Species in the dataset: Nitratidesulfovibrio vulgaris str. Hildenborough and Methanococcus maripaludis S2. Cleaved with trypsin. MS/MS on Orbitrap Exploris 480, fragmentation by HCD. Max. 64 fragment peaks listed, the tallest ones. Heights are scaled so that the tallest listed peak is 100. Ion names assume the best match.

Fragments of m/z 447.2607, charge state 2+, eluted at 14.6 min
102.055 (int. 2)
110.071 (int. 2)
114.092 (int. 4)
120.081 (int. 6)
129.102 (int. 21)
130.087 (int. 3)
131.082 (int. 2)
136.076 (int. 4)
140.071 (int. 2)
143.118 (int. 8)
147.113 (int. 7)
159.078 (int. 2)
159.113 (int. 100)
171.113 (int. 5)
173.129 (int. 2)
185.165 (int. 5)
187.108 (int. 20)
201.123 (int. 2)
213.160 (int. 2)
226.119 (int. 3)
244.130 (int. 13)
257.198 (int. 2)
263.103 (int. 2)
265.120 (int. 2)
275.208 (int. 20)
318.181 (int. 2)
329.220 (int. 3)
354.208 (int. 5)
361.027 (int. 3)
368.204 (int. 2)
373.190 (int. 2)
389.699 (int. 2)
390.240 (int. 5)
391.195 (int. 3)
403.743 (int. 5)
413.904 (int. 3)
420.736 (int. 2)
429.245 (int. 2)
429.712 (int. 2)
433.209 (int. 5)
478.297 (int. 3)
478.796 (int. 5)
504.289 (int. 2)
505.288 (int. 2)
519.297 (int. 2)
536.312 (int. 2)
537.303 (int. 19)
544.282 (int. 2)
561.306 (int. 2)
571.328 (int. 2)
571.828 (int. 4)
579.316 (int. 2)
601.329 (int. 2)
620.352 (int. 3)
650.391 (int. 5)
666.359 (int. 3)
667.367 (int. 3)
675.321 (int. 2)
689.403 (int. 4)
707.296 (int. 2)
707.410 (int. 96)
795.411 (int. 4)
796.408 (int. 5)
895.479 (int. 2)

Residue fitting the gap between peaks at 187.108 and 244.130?
The observed gap, 57.022, agrees with the residue mass of glycine (G), 57.021.

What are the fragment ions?
imm F 120.081; y1-H2O 129.102; y1-NH3 130.087; internal GI-CO 143.118; y1 147.113; a2 159.113; internal GI 171.113; b2 187.108; b3-H2O 226.119; b3 244.130; y2-H2O 257.198; internal FD 263.103; y2 275.208; internal GIF 318.181; y6^2+ 354.208; y3 390.240; y7^2+ 403.743; internal GIFD 433.209; y4-H2O 519.297; y4 537.303; y5 650.391; y6-H2O 689.403; y6 707.410

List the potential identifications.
{"SVGIFDKK": 0.99}

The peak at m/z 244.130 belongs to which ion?
At m/z 244.130 the ion is b3, which denotes the first 3 residues (SVG), charge 1+.

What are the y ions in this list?
y1, y2, y3, y4, y5, y6 and y7.

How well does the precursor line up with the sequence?
A theoretical m/z of 447.2582 puts the error at +5.6 ppm.

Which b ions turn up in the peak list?
b2 and b3.